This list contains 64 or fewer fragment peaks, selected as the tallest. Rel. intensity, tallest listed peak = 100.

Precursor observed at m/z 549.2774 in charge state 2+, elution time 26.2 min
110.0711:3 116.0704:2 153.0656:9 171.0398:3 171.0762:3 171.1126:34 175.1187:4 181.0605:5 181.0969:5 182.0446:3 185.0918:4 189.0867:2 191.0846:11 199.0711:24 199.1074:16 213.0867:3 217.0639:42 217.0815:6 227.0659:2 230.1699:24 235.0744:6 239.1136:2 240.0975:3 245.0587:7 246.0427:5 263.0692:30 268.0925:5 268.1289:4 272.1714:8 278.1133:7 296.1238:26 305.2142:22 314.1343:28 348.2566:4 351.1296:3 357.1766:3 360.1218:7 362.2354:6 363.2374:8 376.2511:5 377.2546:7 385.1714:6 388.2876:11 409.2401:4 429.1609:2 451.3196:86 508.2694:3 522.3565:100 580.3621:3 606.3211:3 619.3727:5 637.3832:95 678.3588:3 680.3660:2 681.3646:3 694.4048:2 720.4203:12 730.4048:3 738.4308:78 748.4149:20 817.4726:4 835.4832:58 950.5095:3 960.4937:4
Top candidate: (ac)-MGETEGK(tmtpro) - moderate, 80%
What each peak is:
- tag ion, 305.2142
- b3, 360.1218
- y1, 451.3196
- y3-H2O, 619.3727
- y3, 637.3832
- y4-H2O, 720.4203
- y4, 738.4308

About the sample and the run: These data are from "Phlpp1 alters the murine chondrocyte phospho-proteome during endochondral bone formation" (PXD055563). Biological source: Mus musculus. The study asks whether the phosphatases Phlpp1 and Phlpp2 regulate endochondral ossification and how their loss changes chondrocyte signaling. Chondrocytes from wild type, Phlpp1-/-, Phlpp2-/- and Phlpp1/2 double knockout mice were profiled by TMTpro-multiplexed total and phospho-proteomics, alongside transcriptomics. Sample conditions: material: chondrocytes; extract: total protein (unenriched); fraction: 05. Proteolysis was carried out with trypsin. Spectra were acquired on Orbitrap Fusion Lumos.